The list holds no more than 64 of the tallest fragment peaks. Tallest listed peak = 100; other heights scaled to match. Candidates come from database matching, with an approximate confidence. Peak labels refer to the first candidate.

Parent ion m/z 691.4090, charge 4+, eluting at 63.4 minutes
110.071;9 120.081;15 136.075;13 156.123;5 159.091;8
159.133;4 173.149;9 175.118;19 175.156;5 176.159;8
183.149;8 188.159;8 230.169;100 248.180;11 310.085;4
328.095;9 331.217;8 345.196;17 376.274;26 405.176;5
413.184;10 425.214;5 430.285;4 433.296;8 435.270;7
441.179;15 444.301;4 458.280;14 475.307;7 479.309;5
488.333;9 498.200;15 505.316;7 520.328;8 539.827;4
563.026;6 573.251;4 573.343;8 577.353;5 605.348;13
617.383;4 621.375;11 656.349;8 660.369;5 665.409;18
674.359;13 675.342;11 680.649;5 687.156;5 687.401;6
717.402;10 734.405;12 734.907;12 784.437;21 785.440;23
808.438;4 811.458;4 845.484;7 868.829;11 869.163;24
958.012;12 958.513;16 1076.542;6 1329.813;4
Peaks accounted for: immonium W 159.091 | intact tag 230.169 | b1 331.217 | y1 376.274 | b2 444.301 | y4++ 488.333 | y2 505.316 | y8+++ 563.026 | b3 573.343 | b4 660.369 | y7++ 665.409 | b8++ 717.402 | b7 1076.542 | y7 1329.813
Best hit: [+229.1629]-TLESTWEK[+229.1629]PQELK[+229.1629]EK[+229.1629] (secure, 99%)
PTMs: a TMT 6/10/11-plex tag on the N-terminus, a TMT 6/10/11-plex tag on K8, a TMT 6/10/11-plex tag on K13 and a TMT 6/10/11-plex tag on K15
Error: +1.1 ppm
Matched intensity: 31%
Species: Mus musculus

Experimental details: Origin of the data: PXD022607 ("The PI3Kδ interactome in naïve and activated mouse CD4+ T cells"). Material from Mus musculus was analysed. Experimental condition: material: CD4+ T cell blasts; extract: streptavidin affinity purification; mixed: p110δ-AviTag vs control pull-down, unstimulated vs TCR-stimulated. Proteins were subjected to digestion with trypsin. Spectra from Q Exactive Plus, fragmentation method HCD.